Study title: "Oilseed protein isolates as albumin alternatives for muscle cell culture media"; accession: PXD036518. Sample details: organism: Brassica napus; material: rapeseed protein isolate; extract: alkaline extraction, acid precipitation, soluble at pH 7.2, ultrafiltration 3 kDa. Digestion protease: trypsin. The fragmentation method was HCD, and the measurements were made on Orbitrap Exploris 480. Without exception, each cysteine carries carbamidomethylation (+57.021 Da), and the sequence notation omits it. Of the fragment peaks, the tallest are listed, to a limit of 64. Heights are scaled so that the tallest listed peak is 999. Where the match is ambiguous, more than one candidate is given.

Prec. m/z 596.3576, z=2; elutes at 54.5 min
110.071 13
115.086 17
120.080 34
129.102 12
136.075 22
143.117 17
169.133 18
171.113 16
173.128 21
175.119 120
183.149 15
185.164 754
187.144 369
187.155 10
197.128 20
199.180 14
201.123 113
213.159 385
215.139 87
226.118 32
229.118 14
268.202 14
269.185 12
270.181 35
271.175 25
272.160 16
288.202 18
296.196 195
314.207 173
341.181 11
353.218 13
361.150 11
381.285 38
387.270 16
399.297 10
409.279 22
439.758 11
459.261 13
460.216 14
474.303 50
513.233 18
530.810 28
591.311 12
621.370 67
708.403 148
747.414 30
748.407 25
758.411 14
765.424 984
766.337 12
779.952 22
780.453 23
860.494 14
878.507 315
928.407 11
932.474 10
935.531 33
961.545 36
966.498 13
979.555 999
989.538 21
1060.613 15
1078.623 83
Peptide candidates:
1) IVTIGSFSVIR (99%)
Modified residues: none
Elemental formula: C55H94N14O15
Monoisotopic mass: 1190.7023 Da
Mass error: -1.4 ppm
Matched intensity: 90%
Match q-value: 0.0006
Fragment assignments: 979.555 is y9; 765.424 is y7; 185.164 is a2; 213.159 is b2; 187.144 is int TI-CO; 878.507 is y8; 296.196 is b3-H2O; 314.207 is b3; 708.403 is y6; 175.119 is y1; 201.123 is int VT; 215.139 is int TI; 1078.623 is y10; 621.370 is y5; 474.303 is y4; 961.545 is y9-H2O; 120.080 is imm(F); 747.414 is y7-H2O; 530.810 is y10-H2O++; 271.175 is y2-NH3; 409.279 is b4-H2O; 173.128 is int VT-CO; 197.128 is int TI-H2O; 288.202 is y2; 143.117 is int IG-CO; 171.113 is int IG; 272.160 is int TIG; 387.270 is y3; 1060.613 is y10-H2O; 860.494 is y8-H2O; 439.758 is y8++